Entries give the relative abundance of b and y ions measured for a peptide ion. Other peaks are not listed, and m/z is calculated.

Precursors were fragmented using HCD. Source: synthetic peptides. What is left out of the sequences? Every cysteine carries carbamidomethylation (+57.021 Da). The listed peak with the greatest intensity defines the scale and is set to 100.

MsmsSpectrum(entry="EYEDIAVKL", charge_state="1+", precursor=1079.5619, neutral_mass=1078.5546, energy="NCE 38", peak_mz=[260.197, 293.113, 359.265, 422.156, 430.302, 537.183, 650.267, 721.304], relInt=[85, 100, 12, 16, 15, 91, 11, 9], assignment=["y2", "b2", "y3", "b3", "y4", "b4", "b5", "b6"])

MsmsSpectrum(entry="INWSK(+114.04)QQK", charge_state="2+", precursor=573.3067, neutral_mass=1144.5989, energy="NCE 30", peak_mz=[147.113, 228.134, 275.171, 403.230, 414.214, 459.743, 516.765, 645.368, 732.400, 918.479, 1032.522], relInt=[23, 54, 6, 11, 9, 34, 30, 22, 78, 100, 37], assignment=["y1", "b2", "y2", "y3", "b3", "y6++", "y7++", "y4", "y5", "y6", "y7"])

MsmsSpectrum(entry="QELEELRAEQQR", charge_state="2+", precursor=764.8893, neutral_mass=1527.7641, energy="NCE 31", peak_mz=[175.119, 258.108, 303.178, 371.193, 431.236, 450.754, 515.275, 560.279, 579.797, 629.278, 631.316, 636.339, 898.463, 900.501, 969.500, 1098.543, 1226.601, 1354.660], relInt=[62, 35, 7, 16, 42, 70, 43, 15, 9, 11, 36, 100, 11, 10, 11, 34, 8, 30], assignment=["y1", "b2", "y2", "b3", "y3", "y7++", "y8++", "y4", "y9++", "b5", "y5", "y10++", "b7", "y7", "b8", "b9", "b10", "b11"])

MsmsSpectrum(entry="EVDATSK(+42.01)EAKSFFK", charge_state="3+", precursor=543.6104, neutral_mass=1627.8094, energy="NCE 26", peak_mz=[147.113, 229.118, 294.181, 364.211, 513.785, 528.282, 557.301, 607.824, 643.343, 656.377, 700.856, 727.414, 750.391, 856.456, 1026.562, 1113.594], relInt=[3, 4, 2, 1, 6, 3, 44, 85, 36, 2, 100, 2, 3, 5, 2, 2], assignment=["y1", "b2", "y2", "y6++", "y8++", "y4", "y9++", "y10++", "y11++", "y5", "y12++", "y6", "y13++", "y7", "y8", "y9"])

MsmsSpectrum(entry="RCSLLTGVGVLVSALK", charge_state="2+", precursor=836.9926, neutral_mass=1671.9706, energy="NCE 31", peak_mz=[147.113, 260.197, 331.234, 418.266, 444.242, 472.753, 517.255, 517.334, 522.287, 578.829, 628.363, 630.419, 671.879, 707.398, 731.387, 786.508, 788.408, 887.477, 944.498, 1043.567, 1156.651, 1255.719, 1342.751, 1413.788, 1526.872], relInt=[70, 50, 20, 50, 10, 60, 5, 25, 75, 45, 15, 15, 15, 5, 15, 10, 20, 25, 70, 100, 45, 25, 20, 35, 25], assignment=["y1", "y2", "y3", "y4", "b8++", "b9++", "b4", "y5", "b10++", "b11++", "b12++", "y6", "b13++", "b14++", "b6", "y8", "b7", "b8", "b9", "b10", "b11", "b12", "b13", "b14", "b15"])

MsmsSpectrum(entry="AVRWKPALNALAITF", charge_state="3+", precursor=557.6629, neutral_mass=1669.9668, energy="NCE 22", peak_mz=[166.086, 267.134, 327.214, 554.325, 610.867, 646.385, 702.927, 753.451], relInt=[78, 71, 4, 2, 10, 69, 100, 69], assignment=["y1", "y2", "b3", "b10++", "b11++", "b12++", "b13++", "b14++"])

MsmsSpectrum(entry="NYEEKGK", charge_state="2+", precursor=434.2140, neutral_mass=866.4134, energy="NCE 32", peak_mz=[147.113, 204.134, 278.114, 332.229, 377.193, 407.156, 461.272, 590.314, 753.378], relInt=[35, 40, 15, 36, 40, 12, 50, 100, 62], assignment=["y1", "y2", "b2", "y3", "y6++", "b3", "y4", "y5", "y6"])

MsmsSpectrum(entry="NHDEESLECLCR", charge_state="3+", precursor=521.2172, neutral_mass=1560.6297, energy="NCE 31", peak_mz=[175.119, 252.109, 304.636, 335.150, 356.630, 367.136, 448.234, 496.179, 533.736, 608.264, 625.221, 712.253, 737.307, 825.337, 850.391, 954.380], relInt=[20, 11, 8, 24, 7, 7, 47, 11, 4, 100, 19, 52, 49, 18, 9, 11], assignment=["y1", "b2", "y4++", "y2", "b6++", "b3", "y3", "b4", "y8++", "y4", "b5", "b6", "y5", "b7", "y6", "b8"])

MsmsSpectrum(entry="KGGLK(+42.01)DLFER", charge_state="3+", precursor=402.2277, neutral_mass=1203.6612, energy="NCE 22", peak_mz=[175.119, 226.119, 263.671, 282.661, 304.162, 321.184, 356.229, 377.727, 425.227, 451.230, 526.335, 564.314, 641.362, 679.341, 754.446], relInt=[8, 9, 17, 7, 31, 26, 10, 2, 3, 100, 10, 25, 76, 43, 13], assignment=["y1", "y3++", "b5++", "y4++", "y2", "b6++", "b4", "b7++", "y6++", "y3", "b5", "y4", "b6", "y5", "b7"])

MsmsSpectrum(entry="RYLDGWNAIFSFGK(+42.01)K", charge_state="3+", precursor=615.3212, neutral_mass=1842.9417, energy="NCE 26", peak_mz=[147.113, 317.218, 374.240, 378.208, 396.195, 433.256, 434.750, 453.217, 488.735, 521.308, 545.277, 548.283, 605.304, 608.340, 755.409, 791.383, 868.493, 905.426, 939.530, 976.464, 1089.548], relInt=[4, 3, 8, 7, 8, 3, 2, 16, 41, 15, 2, 8, 15, 36, 100, 16, 28, 19, 7, 56, 12], assignment=["y1", "y2", "y3", "y6++", "b6++", "b3", "y7++", "b7++", "b8++", "y4", "b9++", "b4", "b5", "y5", "y6", "b6", "y7", "b7", "y8", "b8", "b9"])